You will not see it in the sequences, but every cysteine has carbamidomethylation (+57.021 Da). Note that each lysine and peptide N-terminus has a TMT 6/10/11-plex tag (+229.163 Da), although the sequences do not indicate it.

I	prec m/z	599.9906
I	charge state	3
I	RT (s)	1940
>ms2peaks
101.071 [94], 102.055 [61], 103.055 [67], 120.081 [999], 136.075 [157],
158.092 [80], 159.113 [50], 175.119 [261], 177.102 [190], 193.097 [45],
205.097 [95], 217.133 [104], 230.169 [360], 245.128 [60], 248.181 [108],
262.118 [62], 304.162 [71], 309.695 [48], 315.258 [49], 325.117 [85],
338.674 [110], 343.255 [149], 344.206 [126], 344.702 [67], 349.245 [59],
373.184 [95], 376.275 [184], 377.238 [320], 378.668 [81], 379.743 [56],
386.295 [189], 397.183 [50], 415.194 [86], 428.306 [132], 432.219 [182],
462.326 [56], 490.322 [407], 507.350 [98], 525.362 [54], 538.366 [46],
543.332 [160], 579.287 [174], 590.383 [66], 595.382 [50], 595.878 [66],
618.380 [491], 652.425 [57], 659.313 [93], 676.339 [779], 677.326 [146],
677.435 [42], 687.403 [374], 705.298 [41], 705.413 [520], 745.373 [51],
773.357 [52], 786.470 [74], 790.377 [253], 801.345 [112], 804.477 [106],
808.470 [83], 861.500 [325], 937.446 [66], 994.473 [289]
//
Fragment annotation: 175.119 y1 +R; 304.162 y2 +E; 432.219 y3 +Q; 579.287 y4 +F; 676.339 y5 +P; 338.674 y5²⁺; 790.377 y6 +N; 937.446 y7 +F; 994.473 y8 +G; 377.238 b1 +F; 490.322 b2 +L; 618.380 b3 +Q; 705.413 b4 +S; 804.477 b5 +V; 861.500 b6 +G; 158.092 y1-NH3; 415.194 y3-NH3; 659.313 y5-NH3; 773.357 y6-NH3; 687.403 b4-H2O; 786.470 b5-H2O; 349.245 a1; 462.326 a2; 590.383 a3; 177.102 int(GF-CO); 205.097 int(GF); 217.133 int(PF-CO); 245.128 int(PF); 262.118 int(FN); 373.184 int(PFQ); 101.071 immonium Q; 102.055 immonium E; 120.081 immonium F; 230.169 whole tag
Putative peptide: FLQSVGFNPFQER
Assignment confidence: 0.99
Mods: only the fixed ones
Elemental formula: C81[13C]4H125N20[15N]O22
Error: +4.8 ppm
Share of listed intensity explained: 74%
Bond coverage: 12 of 12
Precursor neutral mass: 1796.950 Da

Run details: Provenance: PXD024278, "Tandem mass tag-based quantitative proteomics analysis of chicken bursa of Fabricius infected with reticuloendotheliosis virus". The specimen is from Gallus gallus. Digestion protease: trypsin. MS/MS on Q Exactive Plus, fragmentation by HCD.